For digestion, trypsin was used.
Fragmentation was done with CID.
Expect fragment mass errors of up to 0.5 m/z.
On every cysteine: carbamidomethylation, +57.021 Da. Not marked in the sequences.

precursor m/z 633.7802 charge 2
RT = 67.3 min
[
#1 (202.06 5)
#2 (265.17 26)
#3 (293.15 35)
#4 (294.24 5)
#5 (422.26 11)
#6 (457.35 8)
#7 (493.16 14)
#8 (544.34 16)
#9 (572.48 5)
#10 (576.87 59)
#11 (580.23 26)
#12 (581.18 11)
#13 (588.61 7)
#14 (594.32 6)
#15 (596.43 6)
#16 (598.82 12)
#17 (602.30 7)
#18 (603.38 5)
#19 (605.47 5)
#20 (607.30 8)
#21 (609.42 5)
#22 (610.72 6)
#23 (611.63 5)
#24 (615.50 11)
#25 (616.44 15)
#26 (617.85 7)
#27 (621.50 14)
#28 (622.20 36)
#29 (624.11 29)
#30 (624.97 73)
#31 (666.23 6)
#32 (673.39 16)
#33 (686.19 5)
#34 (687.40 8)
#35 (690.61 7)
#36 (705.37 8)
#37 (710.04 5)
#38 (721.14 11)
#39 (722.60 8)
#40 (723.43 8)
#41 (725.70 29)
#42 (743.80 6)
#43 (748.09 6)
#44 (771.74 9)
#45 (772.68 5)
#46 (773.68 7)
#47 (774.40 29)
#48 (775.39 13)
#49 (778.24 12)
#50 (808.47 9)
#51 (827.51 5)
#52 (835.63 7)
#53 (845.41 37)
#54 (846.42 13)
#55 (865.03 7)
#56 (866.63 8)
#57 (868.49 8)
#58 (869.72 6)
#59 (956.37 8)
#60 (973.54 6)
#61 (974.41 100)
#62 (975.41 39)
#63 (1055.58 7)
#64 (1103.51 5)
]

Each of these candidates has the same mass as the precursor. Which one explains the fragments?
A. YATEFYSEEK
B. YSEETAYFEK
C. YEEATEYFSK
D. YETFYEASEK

The answer is C. Matched ions (b and y): 2 for A, 2 for B, 11 for C and 3 for D.

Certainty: confident
Peak annotations: 544.34 -> y4; 673.39 -> y5; 774.40 -> y6; 845.41 -> y7; 974.41 -> y8; 1103.51 -> y9; 293.15 -> b2; 422.26 -> b3; 493.16 -> b4; 594.32 -> b5; 827.51 -> y7-H2O; 956.37 -> y8-H2O; 705.37 -> b6-H2O; 265.17 -> a2; 624.97 -> precursor-H2O²⁺; 775.39 -> y6 M+1; 846.42 -> y7 M+1; 975.41 -> y8 M+1